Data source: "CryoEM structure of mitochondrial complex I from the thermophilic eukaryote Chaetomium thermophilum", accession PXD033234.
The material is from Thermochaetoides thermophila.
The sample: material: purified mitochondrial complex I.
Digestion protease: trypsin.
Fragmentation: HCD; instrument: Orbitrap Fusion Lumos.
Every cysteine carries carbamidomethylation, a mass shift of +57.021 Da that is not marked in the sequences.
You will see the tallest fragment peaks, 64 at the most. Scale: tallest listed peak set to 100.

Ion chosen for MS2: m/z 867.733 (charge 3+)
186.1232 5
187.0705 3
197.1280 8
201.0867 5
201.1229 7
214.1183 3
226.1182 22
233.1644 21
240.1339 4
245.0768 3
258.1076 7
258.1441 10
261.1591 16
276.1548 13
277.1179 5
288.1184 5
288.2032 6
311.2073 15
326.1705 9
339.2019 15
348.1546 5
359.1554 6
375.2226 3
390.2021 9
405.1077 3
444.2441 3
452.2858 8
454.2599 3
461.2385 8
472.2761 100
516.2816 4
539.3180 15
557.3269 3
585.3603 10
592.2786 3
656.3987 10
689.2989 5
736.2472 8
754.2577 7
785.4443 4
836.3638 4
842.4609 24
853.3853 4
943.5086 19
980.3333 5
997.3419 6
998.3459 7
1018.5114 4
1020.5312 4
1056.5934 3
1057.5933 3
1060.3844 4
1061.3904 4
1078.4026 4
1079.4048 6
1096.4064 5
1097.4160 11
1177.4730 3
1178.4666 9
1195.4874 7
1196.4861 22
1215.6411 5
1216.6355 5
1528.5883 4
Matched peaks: 276.1548 y2, 375.2226 y3, 472.2761 y4, 585.3603 y5, 656.3987 y6, 785.4443 y7, 842.4609 y8, 943.5086 y9, 1056.5934 y10, 261.1591 b2, 390.2021 b3, 461.2385 b4, 592.2786 b5, 853.3853 b7, 258.1441 y2-H2O, 689.2989 b6-NH3, 836.3638 b7-NH3, 233.1644 a2, 187.0705 internal GE, 197.1280 internal PV, 201.0867 internal EA, 201.1229 internal SL, 245.0768 internal DE, 258.1076 internal GEA, 277.1179 internal FE, 288.1184 internal TGE, 326.1705 internal PVE, 348.1546 internal FEA, 359.1554 internal TGEA, 405.1077 internal CDE, 1057.5933 y10 iso1
Best hit: LFEAMNFNCDESSLTGEAIPVEK 0.99
PTMs: only the fixed ones; Formula: C112H173N27O40S2; Theoretical neutral mass: 2600.1775 Da; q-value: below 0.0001; Observed mass: 2600.177 Da